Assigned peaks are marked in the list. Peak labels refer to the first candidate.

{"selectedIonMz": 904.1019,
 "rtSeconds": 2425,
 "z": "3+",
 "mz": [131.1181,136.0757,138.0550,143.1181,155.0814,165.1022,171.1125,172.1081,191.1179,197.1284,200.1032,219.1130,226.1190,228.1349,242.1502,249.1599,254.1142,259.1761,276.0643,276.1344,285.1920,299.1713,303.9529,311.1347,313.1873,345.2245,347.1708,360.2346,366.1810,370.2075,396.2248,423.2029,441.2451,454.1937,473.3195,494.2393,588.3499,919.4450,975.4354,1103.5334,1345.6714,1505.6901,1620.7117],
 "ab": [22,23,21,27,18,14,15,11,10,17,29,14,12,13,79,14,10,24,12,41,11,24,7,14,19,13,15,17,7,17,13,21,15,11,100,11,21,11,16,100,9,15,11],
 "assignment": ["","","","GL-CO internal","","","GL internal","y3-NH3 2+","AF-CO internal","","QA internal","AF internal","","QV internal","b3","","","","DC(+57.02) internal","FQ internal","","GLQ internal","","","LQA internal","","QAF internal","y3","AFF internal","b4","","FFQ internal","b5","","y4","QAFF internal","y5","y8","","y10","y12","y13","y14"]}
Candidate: AGLQAFFQVQDC(+57.02)NKPSSEDDIRGK
ID confidence: highly likely
Molecular formula: C115H180N34O40S
Share of listed intensity explained: 72%
Backbone bonds with an ion: 11 of 23
Protein: Ceruloplasmin (CP, F6PQ46)
Observed mass: 2709.284 Da
Order not fixed by the main ion series: A1-L3, F6-Q10, N13-K14, P15-S16, S17-D19, R22-K24

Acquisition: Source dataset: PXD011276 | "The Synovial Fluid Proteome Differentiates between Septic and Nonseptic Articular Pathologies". Organism(s): Equus caballus. Sample conditions: material: synovial fluid; health: osteochondrosis; extract: ProteoMiner low-abundance protein enrichment, on-bead tryptic digest. Enzyme used for proteolysis: trypsin. The instrument used was Q Exactive.